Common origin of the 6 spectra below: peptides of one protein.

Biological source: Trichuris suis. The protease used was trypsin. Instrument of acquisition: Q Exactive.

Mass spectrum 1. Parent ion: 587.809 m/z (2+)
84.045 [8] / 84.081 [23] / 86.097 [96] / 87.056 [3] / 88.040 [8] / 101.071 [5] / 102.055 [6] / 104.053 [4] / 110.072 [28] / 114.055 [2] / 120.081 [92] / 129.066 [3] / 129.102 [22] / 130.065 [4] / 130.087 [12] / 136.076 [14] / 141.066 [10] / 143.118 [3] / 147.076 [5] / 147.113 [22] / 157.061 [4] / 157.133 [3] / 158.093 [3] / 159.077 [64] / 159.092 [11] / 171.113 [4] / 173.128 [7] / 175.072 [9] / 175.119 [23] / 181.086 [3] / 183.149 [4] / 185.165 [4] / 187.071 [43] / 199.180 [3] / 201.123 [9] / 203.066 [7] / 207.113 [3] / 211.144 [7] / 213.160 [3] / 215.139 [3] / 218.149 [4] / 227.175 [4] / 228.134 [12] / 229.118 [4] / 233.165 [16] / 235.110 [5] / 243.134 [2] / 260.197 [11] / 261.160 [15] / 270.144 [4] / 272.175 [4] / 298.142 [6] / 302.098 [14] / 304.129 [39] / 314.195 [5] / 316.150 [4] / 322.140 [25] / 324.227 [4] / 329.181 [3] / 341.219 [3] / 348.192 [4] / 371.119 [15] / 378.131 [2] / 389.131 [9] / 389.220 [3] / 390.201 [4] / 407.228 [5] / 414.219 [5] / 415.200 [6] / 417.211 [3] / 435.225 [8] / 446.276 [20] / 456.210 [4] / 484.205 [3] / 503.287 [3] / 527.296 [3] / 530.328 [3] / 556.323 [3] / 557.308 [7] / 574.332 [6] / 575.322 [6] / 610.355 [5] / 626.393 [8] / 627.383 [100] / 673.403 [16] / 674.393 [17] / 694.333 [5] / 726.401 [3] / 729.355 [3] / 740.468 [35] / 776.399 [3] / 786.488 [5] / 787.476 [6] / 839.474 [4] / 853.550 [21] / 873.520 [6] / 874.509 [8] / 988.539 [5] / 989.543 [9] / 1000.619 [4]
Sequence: DADSIVQWLK
Reliability: confident, 99%
Explained peaks: 147.113 [y1 +K], 260.197 [y2 +L], 446.276 [y3 +W], 574.332 [y4 +Q], 673.403 [y5 +V], 786.488 [y6 +I], 873.520 [y7 +S], 988.539 [y8 +D], 187.071 [b2 +DA], 302.098 [b3 +D], 389.131 [b4 +S], 129.102 [y1-18], 130.087 [y1-17], 556.323 [y4-18], 557.308 [y4-17], 371.119 [b4-18], 484.205 [b5-18], 88.040 [a1], 159.077 [a2], 298.142 [internal-DSI-18], 316.150 [internal-DSI], 341.219 [internal-IVQ], 527.296 [internal-IVQW], 84.045 [imm(Q-17)], 84.081 [imm(K-17)], 86.097 [imm(L/I)], 101.071 [imm(Q)], 159.092 [imm(W)]

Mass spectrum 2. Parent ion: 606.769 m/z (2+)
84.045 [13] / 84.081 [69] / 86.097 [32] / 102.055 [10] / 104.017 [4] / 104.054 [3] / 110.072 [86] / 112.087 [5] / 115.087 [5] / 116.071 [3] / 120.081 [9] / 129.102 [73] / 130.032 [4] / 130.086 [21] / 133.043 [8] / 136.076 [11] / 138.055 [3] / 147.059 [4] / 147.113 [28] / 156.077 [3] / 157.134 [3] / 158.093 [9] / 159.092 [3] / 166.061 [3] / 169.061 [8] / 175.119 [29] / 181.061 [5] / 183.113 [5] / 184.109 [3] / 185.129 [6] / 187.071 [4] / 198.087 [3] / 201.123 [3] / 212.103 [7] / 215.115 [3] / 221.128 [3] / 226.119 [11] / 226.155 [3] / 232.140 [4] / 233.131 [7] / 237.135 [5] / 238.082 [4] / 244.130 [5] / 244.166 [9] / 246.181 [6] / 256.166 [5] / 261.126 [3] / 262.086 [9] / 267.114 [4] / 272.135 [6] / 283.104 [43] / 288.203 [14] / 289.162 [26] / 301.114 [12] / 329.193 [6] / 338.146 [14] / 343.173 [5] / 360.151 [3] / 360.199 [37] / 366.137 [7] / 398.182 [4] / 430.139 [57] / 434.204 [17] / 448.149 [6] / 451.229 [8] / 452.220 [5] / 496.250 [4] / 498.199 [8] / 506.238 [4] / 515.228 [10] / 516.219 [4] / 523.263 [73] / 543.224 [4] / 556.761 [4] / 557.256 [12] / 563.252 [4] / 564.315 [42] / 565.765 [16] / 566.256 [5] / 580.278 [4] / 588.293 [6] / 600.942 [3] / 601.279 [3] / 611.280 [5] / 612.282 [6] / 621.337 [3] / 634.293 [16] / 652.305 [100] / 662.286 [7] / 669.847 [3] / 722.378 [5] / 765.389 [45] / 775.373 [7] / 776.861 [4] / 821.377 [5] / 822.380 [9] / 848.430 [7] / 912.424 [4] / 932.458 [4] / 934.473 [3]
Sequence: EGNM(+15.99)IEYAGGR
Reliability: confident, 99%
Explained peaks: 175.119 [y1 +R], 232.140 [y2 +G], 289.162 [y3 +G], 360.199 [y4 +A], 523.263 [y5 +Y], 652.305 [y6 +E], 765.389 [y7 +I], 912.424 [y8 +M(+15.99)], 187.071 [b2 +EG], 301.114 [b3 +N], 448.149 [b4 +M(+15.99)], 158.093 [y1-17], 215.115 [y2-17], 272.135 [y3-17], 343.173 [y4-17], 506.238 [y5-17], 634.293 [y6-18], 848.430 [y8-64], 169.061 [b2-18], 283.104 [b3-18], 430.139 [b4-18], 543.224 [b5-18], 102.055 [a1], 233.131 [internal-M(+15.99)I-28], 261.126 [internal-M(+15.99)I], 262.086 [internal-NM(+15.99)], 84.045 [imm(E-18)], 86.097 [imm(L/I)], 104.054 [imm(M)], 112.087 [imm(R-17)], 136.076 [imm(Y)]

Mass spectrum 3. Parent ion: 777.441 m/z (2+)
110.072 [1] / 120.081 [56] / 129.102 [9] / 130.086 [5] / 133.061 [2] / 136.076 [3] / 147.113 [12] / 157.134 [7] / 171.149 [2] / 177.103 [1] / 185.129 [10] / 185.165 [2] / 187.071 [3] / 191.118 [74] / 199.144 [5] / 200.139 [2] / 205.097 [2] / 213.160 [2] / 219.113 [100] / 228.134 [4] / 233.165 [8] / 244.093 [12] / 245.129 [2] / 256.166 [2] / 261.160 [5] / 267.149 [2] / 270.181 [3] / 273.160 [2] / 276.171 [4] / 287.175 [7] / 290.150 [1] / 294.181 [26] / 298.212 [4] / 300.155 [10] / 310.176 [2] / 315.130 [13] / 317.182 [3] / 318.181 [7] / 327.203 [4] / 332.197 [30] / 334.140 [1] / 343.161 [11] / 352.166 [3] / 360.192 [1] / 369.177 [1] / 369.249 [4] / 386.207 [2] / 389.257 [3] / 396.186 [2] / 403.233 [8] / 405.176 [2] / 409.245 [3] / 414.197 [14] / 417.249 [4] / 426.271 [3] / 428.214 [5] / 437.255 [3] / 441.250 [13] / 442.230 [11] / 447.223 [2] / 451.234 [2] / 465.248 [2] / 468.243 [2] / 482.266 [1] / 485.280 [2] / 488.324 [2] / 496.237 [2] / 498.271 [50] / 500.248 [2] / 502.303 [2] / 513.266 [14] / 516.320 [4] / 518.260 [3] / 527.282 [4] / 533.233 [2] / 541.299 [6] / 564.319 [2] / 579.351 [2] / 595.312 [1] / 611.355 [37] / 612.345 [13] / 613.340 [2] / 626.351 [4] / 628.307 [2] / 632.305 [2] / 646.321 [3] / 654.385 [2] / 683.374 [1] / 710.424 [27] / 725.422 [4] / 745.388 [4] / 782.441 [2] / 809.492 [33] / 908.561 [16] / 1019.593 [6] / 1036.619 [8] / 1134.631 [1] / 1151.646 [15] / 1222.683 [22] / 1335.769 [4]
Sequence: AFIADQVVVIGFFK
Reliability: confident, 99%
Explained peaks: 147.113 [y1 +K], 294.181 [y2 +F], 441.250 [y3 +F], 498.271 [y4 +G], 611.355 [y5 +I], 710.424 [y6 +V], 809.492 [y7 +V], 908.561 [y8 +V], 1036.619 [y9 +Q], 1151.646 [y10 +D], 1222.683 [y11 +A], 1335.769 [y12 +I], 219.113 [b2 +AF], 332.197 [b3 +I], 403.233 [b4 +A], 518.260 [b5 +D], 646.321 [b6 +Q], 745.388 [b7 +V], 129.102 [y1-18], 130.086 [y1-17], 276.171 [y2-18], 1019.593 [y9-17], 500.248 [b5-18], 628.307 [b6-18], 191.118 [a2], 157.134 [internal-IA-28], 171.149 [internal-VV-28], 177.103 [internal-GF-28], 185.129 [internal-IA], 185.165 [internal-VI-28], 187.071 [internal-AD], 199.144 [internal-VV], 200.139 [internal-QV-28], 205.097 [internal-GF], 213.160 [internal-VI], 228.134 [internal-QV], 233.165 [internal-FI-28], 244.093 [internal-DQ], 261.160 [internal-FI], 270.181 [internal-VIG], 298.212 [internal-VVV], 300.155 [internal-IAD], 315.130 [internal-ADQ], 318.181 [internal-IGF], 327.203 [internal-QVV], 343.161 [internal-DQV], 352.166 [internal-GFF], 369.249 [internal-VVIG], 414.197 [internal-ADQV], 417.249 [internal-VIGF], 426.271 [internal-QVVV], 428.214 [internal-IADQ], 442.230 [internal-DQVV], 447.223 [internal-FIAD], 465.248 [internal-IGFF], 120.081 [imm(F)]

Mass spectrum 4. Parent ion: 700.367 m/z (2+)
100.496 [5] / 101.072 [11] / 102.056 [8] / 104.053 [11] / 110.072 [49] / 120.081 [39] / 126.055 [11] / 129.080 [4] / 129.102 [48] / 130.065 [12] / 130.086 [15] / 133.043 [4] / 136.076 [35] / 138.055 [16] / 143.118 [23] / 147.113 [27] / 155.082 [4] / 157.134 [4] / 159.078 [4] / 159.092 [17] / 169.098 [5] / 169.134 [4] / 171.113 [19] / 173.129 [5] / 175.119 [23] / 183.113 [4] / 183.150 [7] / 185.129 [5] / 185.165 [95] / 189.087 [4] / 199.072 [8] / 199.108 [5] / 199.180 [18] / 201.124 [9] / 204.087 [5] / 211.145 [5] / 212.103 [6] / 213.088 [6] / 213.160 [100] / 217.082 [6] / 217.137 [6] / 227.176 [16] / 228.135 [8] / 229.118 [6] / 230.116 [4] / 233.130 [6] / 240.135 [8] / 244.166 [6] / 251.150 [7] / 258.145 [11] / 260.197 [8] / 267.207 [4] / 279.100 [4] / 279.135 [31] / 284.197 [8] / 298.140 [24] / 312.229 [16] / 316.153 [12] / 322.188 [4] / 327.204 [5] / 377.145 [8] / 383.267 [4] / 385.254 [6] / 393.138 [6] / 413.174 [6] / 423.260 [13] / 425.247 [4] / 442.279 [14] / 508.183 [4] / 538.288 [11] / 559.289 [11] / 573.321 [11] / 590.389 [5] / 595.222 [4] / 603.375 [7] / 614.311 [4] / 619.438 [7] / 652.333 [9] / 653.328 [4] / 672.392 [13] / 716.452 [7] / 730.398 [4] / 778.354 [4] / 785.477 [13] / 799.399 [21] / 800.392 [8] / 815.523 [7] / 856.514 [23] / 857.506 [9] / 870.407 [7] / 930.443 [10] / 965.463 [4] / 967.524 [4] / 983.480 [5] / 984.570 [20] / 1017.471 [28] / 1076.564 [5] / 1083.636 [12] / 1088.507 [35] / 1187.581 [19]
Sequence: VLVASMFNDYLK
Reliability: confident, 99%
Explained peaks: 147.113 [y1 +K], 260.197 [y2 +L], 423.260 [y3 +Y], 538.288 [y4 +D], 652.333 [y5 +N], 799.399 [y6 +F], 930.443 [y7 +M], 1017.471 [y8 +S], 1088.507 [y9 +A], 1187.581 [y10 +V], 213.160 [b2 +VL], 312.229 [b3 +V], 383.267 [b4 +A], 129.102 [y1-18], 130.086 [y1-17], 730.398 [b7-18], 185.165 [a2], 240.135 [internal-VAS-18], 258.145 [internal-VAS], 284.197 [internal-LVA], 377.145 [internal-FND], 508.183 [internal-MFND], 104.053 [imm(M)], 120.081 [imm(F)], 136.076 [imm(Y)]

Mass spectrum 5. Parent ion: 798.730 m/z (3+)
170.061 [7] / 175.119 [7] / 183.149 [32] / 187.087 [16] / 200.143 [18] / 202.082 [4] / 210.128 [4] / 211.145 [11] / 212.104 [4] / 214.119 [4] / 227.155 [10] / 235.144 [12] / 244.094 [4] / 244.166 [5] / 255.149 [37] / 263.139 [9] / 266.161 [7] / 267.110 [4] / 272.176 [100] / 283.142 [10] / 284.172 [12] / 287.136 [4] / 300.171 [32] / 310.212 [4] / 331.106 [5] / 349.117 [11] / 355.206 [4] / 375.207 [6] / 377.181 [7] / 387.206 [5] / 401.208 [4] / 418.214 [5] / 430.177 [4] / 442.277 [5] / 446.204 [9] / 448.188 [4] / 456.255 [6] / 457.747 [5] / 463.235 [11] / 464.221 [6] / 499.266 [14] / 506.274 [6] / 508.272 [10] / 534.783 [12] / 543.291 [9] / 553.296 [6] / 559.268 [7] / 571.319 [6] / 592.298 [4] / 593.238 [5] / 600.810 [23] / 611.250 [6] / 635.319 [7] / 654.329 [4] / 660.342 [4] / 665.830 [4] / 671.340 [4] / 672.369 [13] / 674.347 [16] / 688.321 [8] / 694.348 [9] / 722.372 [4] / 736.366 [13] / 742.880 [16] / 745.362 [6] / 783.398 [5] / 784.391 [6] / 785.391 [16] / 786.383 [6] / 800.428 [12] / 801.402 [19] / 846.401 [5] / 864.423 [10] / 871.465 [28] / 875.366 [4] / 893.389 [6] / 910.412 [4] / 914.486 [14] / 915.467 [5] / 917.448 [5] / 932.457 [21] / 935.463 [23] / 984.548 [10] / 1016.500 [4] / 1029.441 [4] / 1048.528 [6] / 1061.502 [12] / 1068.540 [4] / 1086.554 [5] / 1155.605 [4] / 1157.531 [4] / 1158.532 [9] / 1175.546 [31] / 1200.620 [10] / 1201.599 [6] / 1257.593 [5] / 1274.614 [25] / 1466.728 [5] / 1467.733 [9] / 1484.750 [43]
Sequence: WIYVNSM(+15.99)PIVNEFNQSTAHK
Reliability: fairly confident, 90%
Explained peaks: 284.172 [y2 +HK], 355.206 [y3 +A], 456.255 [y4 +T], 543.291 [y5 +S], 785.391 [y7 +NQ], 932.457 [y8 +F], 1061.502 [y9 +E], 1175.546 [y10 +N], 1274.614 [y11 +V], 694.348 [y12(2+) +I], 1484.750 [y13 +P], 742.880 [y13(2+)], 300.171 [b2 +WI], 463.235 [b3 +Y], 910.412 [b7], 266.161 [y2-18], 263.139 [y5-18(2+)], 1157.531 [y10-18], 1257.593 [y11-17], 1466.728 [y13-18], 1467.733 [y13-17], 745.362 [b6-18], 893.389 [b7-17], 1201.599 [b10-18], 272.176 [a2], 310.212 [internal-PIV], 331.106 [internal-NSM(+15.99)-18], 349.117 [internal-NSM(+15.99)], 377.181 [internal-YVN], 448.188 [internal-VNSM(+15.99)], 553.296 [internal-PIVNE]

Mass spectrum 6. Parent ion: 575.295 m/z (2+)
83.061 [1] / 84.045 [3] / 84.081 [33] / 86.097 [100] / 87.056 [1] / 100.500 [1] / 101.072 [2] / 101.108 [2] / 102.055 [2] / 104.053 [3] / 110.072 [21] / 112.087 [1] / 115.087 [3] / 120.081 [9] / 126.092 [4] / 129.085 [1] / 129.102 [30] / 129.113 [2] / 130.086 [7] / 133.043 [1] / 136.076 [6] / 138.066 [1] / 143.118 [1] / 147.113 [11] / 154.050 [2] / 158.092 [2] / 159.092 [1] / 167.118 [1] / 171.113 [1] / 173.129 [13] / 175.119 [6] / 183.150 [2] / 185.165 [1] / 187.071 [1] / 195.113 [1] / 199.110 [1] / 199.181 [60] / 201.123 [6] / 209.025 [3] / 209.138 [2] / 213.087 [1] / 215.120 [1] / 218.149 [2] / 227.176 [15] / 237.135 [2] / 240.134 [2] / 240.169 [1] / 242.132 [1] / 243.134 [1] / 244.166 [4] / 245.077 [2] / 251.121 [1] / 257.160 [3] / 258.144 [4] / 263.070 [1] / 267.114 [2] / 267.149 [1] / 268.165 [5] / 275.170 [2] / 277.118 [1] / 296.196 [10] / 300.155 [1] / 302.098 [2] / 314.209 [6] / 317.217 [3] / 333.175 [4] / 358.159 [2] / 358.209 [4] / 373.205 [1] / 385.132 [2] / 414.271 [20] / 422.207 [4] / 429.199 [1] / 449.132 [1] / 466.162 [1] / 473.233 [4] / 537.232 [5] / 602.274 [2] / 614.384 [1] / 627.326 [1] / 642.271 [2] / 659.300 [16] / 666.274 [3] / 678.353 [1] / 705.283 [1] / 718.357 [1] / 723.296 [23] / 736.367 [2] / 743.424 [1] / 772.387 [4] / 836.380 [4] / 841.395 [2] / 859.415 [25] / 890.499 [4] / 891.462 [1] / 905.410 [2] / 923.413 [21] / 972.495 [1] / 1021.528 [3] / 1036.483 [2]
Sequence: IISIGEDM(+15.99)QK
Reliability: confident, 99%
Explained peaks: 147.113 [y1 +K], 275.170 [y2 +Q], 422.207 [y3 +M(+15.99)], 537.232 [y4 +D], 666.274 [y5 +E], 723.296 [y6 +G], 836.380 [y7 +I], 923.413 [y8 +S], 1036.483 [y9 +I], 227.176 [b2 +II], 314.209 [b3 +S], 129.102 [y1-18], 130.086 [y1-17], 257.160 [y2-18], 258.144 [y2-17], 358.209 [y3-64], 473.233 [y4-64], 602.274 [y5-64], 659.300 [y6-64], 705.283 [y6-18], 772.387 [y7-64], 859.415 [y8-64], 905.410 [y8-18], 972.495 [y9-64], 296.196 [b3-18], 199.181 [a2], 143.118 [internal-IG-28], 171.113 [internal-IG], 173.129 [internal-IS-28], 187.071 [internal-GE], 201.123 [internal-IS], 245.077 [internal-ED], 263.070 [internal-DM(+15.99)], 300.155 [internal-IGE], 302.098 [internal-GED], 449.132 [internal-GEDM(+15.99)], 84.045 [imm(E-18)], 84.081 [imm(K-17)], 86.097 [imm(L/I)], 101.072 [imm(Q)], 101.108 [imm(K)], 102.055 [imm(E)], 104.053 [imm(M)]

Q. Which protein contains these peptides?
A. Protein disulfide-isomerase (M513_06612, A0A085N2H7).

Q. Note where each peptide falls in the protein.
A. EGNMIEYAGGR (107-117), DADSIVQWLK (118-127), AFIADQVVVIGFFK (145-158), WIYVNSMPIVNEFNQSTAHK (224-243), IISIGEDMQK (313-322), VLVASMFNDYLK (367-378).

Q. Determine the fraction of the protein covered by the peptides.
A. 77 of 490 residues covered (16%).